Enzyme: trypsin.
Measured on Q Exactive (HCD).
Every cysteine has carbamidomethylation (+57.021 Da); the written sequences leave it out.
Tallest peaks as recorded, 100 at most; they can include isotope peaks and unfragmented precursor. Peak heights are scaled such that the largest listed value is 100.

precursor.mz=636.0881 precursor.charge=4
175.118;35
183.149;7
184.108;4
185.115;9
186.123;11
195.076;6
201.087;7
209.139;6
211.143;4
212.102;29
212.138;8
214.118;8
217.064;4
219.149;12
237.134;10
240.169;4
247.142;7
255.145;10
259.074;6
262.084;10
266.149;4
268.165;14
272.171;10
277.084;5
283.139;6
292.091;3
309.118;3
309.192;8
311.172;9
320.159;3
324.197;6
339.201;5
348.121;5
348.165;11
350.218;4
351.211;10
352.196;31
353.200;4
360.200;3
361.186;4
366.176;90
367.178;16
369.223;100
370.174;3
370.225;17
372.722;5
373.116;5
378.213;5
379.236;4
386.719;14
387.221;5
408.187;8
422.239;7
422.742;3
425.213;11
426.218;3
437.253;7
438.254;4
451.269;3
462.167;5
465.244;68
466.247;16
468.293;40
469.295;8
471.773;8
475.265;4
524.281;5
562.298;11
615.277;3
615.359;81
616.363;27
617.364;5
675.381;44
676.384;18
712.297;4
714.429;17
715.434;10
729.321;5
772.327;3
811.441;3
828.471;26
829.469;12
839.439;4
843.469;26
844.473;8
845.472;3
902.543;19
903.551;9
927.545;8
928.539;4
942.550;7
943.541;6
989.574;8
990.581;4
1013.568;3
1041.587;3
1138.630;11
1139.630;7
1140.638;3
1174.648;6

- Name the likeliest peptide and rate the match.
  DLHVPIPAVAEM[Oxidation]NPNVNVFVPPR (0.99)

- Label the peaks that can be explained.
  * 369.223 = y_3
* 366.176 = b_3
* 615.359 = y_5
* 465.244 = b_4
* 675.381 = b_6
* 468.293 = y_4
* 175.118 = y_1
* 352.196 = y_3-NH3
* 212.102 = NP internal
* 616.363 = y_5 M+1
* 843.469 = b_8
* 828.471 = y_7
* 676.384 = b_6 M+1
* 714.429 = y_6
* 370.225 = y_3 M+1
* 367.178 = b_3 M+1
* 466.247 = b_4 M+1
* 268.165 = PAV internal
* 386.719 = b_7++
* 829.469 = y_7 M+1
* 219.149 = VF-CO internal
* 1138.630 = y_10
* 186.123 = NV-CO internal
* 425.213 = NPNV internal
* 562.298 = b_5
* 348.165 = b_3-H2O
* 272.171 = y_2
* 237.134 = HV internal
* 255.145 = y_2-NH3
* 262.084 = M[Oxidation]N internal
* 351.211 = y_3-H2O
* 715.434 = y_6 M+1
* 185.115 = y_3++
* 311.172 = PNV internal
* 469.295 = y_4 M+1
* 471.773 = b_9++
* 844.473 = b_8 M+1
* 214.118 = NV internal
* 927.545 = y_8
* 183.149 = PI-CO internal
* 247.142 = VF internal
* 437.253 = a_4
* 1139.630 = y_10 M+1
* 201.087 = AE internal
* 422.239 = b_8++
* 209.139 = HV-CO internal
* 259.074 = EM[Oxidation]-H2O internal
* 348.121 = AEM[Oxidation] internal
* 617.364 = y_5 M+2
* 277.084 = EM[Oxidation] internal
* 462.167 = AEM[Oxidation]N internal
* 339.201 = PAVA internal
* 387.221 = b_7++ M+1
* 524.281 = PNVNV internal
* 353.200 = y_3-NH3 M+1
* 184.108 = NP-CO internal
* 211.143 = PI internal
* 361.186 = NVF internal
* 350.218 = LHV internal
* 379.236 = PIPA internal
* 438.254 = a_4 M+1
* 615.277 = PAVAEM[Oxidation] internal
* 426.218 = NPNV internal M+1
* 1013.568 = b_10
* 422.742 = b_8++ M+1
* 451.269 = y_4-NH3
* 811.441 = y_7-NH3
* 845.472 = b_8 M+2
* 1140.638 = y_10 M+2
* 1041.587 = y_9

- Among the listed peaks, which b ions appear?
  b3, b4, b5, b6, b7, b8, b9 and b10.

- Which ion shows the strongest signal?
  Ion y_3 is the peak at m/z 369.223: the last 3 residues (PPR), charge 1+.